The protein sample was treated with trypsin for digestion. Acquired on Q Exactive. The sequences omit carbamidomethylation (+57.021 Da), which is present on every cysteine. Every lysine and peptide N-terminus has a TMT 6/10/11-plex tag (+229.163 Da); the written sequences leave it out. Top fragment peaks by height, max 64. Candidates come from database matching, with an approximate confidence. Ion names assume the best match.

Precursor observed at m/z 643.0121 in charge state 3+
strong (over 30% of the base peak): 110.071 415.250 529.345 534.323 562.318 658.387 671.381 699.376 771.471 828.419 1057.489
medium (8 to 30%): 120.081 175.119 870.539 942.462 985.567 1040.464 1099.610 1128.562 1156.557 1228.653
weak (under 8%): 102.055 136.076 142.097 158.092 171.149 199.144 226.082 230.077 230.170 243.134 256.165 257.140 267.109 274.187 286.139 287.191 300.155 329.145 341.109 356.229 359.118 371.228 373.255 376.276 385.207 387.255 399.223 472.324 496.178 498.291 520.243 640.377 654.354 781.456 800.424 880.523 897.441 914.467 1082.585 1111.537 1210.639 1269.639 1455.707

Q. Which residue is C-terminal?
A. It is arginine (R).

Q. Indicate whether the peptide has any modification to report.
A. No reportable modification.

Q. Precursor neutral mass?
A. Taking the proton mass 1.00728 off the m/z and then multiplying by 3 gives 1926.014 Da.

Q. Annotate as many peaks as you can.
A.
175.12 → y1
274.19 → y2
373.26 → y3
472.32 → y4
529.35 → y5
658.39 → y6
771.47 → y7
870.54 → y8
985.57 → y9
1099.61 → y10
1228.65 → y11
287.19 → b1
415.25 → b2
562.32 → b3
699.38 → b4
828.42 → b5
942.46 → b6
1057.49 → b7
1156.56 → b8
1269.64 → b9
1455.71 → b11
158.09 → y1-17
356.23 → y3-17
640.38 → y6-18
1082.59 → y10-17
1210.64 → y11-18
1040.46 → b7-17
520.24 → b7-18^2
387.26 → a2
534.32 → a3
671.38 → a4
800.42 → a5
914.47 → a6
1128.56 → a8
171.15 → int(VV-28)
199.14 → int(VV)
230.08 → int(ND)
243.13 → int(IE)
256.17 → int(GVV)
267.11 → int(HE)
286.14 → int(EGV)
300.16 → int(IEG)
329.15 → int(NDV)
341.11 → int(END-18)
359.12 → int(END)
385.21 → int(EGVV)
399.22 → int(VIEG)
496.18 → int(HEND)
102.06 → immonium E
110.07 → immonium H
120.08 → immonium F
230.17 → whole tag

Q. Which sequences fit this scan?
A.
1. GQFHENDVIEGVVVR - 99%

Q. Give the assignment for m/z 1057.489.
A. The signal at m/z 1057.489 is annotated b7: the first 7 residues (GQFHEND), charge 1+.